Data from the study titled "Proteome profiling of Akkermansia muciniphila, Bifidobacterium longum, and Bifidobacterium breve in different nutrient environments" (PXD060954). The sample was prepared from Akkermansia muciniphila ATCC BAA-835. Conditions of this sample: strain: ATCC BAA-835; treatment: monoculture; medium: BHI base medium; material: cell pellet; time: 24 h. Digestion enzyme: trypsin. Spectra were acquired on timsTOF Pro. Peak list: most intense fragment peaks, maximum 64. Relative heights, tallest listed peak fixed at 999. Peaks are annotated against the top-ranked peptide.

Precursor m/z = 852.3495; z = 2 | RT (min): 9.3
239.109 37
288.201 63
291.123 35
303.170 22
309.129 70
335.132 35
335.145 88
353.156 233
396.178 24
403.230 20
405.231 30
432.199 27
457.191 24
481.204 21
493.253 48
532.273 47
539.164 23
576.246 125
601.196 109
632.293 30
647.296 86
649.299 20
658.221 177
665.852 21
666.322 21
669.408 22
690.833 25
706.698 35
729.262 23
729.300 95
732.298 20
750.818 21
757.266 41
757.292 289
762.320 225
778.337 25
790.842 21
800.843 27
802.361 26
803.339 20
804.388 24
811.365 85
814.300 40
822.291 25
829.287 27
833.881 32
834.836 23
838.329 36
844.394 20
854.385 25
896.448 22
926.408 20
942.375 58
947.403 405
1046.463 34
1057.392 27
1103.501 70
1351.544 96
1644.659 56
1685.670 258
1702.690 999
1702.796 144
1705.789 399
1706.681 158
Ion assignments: y2 (288.201), y3 (403.230), y4 (532.273), y5 (647.296), y6 (762.320), y8 (947.403), y9 (1046.463), y10 (1103.501), y12 (1351.544), b3 (353.156), b5 (601.196), b6 (658.221), b7 (757.292), b8 (814.300), b9 (942.375), b10 (1057.392), b3-18 (335.145), b4-18 (432.199), a7 (729.300)
Peptide matches: {"HTNPC[+47.9847]GVGQDDEDLR": 0.90}
Mods: trioxidation on C5
Calculated mass: 1702.6853 Da
Share of listed intensity explained: 40%
Bonds covered: 10 of 14
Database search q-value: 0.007
Protein's organism: Akkermansia muciniphila
Neutral mass: 1702.684 Da